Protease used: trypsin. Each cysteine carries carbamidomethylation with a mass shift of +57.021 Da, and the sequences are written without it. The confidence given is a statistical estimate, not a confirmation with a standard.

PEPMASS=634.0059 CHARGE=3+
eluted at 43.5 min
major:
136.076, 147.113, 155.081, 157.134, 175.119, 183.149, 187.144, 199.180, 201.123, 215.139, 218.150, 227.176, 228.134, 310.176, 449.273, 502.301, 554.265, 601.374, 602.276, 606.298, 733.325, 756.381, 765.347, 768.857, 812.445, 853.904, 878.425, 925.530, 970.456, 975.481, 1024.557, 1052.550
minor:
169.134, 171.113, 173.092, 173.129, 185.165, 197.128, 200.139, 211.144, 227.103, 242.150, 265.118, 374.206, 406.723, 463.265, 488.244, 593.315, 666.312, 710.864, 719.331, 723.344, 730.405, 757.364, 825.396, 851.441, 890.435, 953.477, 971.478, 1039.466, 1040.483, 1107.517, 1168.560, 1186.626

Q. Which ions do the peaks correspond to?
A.
- imm Y, 136.076
- y7, 975.481
- y5, 765.347
- y1, 147.113
- b7, 812.445
- y2, 310.176
- y6, 878.425
- b8, 925.530
- y4, 602.276
- y7++, 488.244
- b7++, 406.723
- int PIYYE, 666.312
- b8++, 463.265
- int PIY, 374.206

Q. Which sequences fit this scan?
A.
1. FKTHLANLPIYYEYK 99%

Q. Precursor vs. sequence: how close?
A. The theoretical m/z is 634.0050, which gives an error of +1.5 ppm.

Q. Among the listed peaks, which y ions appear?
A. y1, y2, y4, y5, y6 and y7.